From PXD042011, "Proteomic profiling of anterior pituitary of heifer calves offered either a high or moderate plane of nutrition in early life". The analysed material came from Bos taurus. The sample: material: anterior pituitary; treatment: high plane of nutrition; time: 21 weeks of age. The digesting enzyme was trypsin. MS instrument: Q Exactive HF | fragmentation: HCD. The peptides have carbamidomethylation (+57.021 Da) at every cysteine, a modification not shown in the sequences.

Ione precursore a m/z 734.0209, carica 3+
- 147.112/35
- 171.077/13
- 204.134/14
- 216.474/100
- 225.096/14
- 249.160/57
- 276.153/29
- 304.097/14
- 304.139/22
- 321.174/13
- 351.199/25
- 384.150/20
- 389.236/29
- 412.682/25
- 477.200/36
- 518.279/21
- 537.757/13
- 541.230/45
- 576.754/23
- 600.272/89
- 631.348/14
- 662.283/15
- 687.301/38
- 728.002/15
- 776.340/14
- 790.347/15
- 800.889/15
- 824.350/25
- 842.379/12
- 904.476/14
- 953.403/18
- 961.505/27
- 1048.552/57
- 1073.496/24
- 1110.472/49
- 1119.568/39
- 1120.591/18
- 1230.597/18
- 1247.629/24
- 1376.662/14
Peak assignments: 147.112 [y1], 276.153 [y2], 389.236 [y3], 518.279 [y4], 631.348 [y5], 904.476 [y8], 961.505 [y9], 1048.552 [y10], 1119.568 [y11], 1247.629 [y12], 1376.662 [y13], 800.889 [y15(2+)], 600.272 [b6], 687.301 [b7], 824.350 [b8], 412.682 [b8(2+)], 953.403 [b9], 477.200 [b9(2+)], 541.230 [b10(2+)], 576.754 [b11(2+)], 1230.597 [y12-17], 776.340 [b16-18(2+)], 728.002 [prec-18(3+)], 225.096 [internal-SH]
Interpretation: RAEAGDSHEQASGSSVLELEK, 0.99
Monoisotopic mass: 2199.0404 Da; Precursor error: +0.2 ppm; Intensity explained: 61%; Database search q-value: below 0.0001; Precursor neutral mass: 2199.041 Da